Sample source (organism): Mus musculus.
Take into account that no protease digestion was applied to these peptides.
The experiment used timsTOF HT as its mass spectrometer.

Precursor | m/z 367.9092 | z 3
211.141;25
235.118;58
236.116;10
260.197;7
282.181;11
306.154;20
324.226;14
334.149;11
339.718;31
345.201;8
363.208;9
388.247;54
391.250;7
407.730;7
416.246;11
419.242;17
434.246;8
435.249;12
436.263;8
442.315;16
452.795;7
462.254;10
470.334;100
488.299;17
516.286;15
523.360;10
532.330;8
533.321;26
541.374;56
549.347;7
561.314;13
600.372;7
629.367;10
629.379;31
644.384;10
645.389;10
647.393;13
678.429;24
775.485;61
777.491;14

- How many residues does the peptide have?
  Peptide length = 10 residues.

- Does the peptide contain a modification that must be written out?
  No, none to report.

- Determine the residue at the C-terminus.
  The residue is lysine (K).

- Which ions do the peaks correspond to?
  - internal PH, 235.12
- y2+, 260.20
- internal APL, 282.18
- internal PHA, 306.15
- internal PLI, 324.23
- y6++, 339.72
- y7++, 388.25
- internal HAPL, 419.24
- y4+, 470.33
- y5+, 541.37
- internal PHAPLI, 629.38
- y6+, 678.43
- y7+, 775.49

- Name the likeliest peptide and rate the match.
  VVKPHAPLIK
Certainty: near certain
Close rivals: none found